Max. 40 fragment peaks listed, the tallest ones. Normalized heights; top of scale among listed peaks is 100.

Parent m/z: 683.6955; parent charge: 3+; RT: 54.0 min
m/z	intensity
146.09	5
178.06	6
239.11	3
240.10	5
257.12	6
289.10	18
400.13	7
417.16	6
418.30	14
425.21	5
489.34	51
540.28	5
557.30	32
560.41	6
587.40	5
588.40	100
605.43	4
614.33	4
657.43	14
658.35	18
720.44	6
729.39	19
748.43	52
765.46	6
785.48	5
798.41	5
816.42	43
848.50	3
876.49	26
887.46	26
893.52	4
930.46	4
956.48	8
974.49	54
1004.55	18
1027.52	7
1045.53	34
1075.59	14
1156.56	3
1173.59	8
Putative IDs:
1) (+304.21)-LAVC(+57.02)QQASASATPTSRP, high
Modifications: a TMTpro tag on the N-terminus and carbamidomethylation on C4; Elemental formula: C79[13C]7H146N24[15N]2O29S; Theoretical neutral mass: 2048.0645 Da; Precursor error: +0.1 ppm; Source protein: Mitochondrial glutamate carrier 2 (Slc25a18, Q505J6); Residues: 141-157; Species: Rattus norvegicus; Observed mass: 2048.065 Da; Specificity: one end was not made by the enzyme
Marked peaks: 257.12 QQ internal | 289.10 C(+57.02)Q internal | 417.16 C(+57.02)QQ internal | 418.30 b1 | 489.34 b2 | 540.28 y5-NH3 | 557.30 y5 | 560.41 a3 | 588.40 b3 | 658.35 y6 | 720.44 a4 | 729.39 y7 | 748.43 b4 | 798.41 y8-H2O | 816.42 y8 | 848.50 a5 | 876.49 b5 | 887.46 y9 | 956.48 y10-H2O | 974.49 y10 | 1004.55 b6 | 1027.52 y11-H2O | 1045.53 y11 | 1075.59 b7 | 1156.56 y12-NH3 | 1173.59 y12

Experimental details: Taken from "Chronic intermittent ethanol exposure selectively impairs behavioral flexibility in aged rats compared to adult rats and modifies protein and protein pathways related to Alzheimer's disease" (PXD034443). The sample analysed here came from Rattus norvegicus. Peptides were generated by digestion with trypsin. Instrument: Q Exactive HF.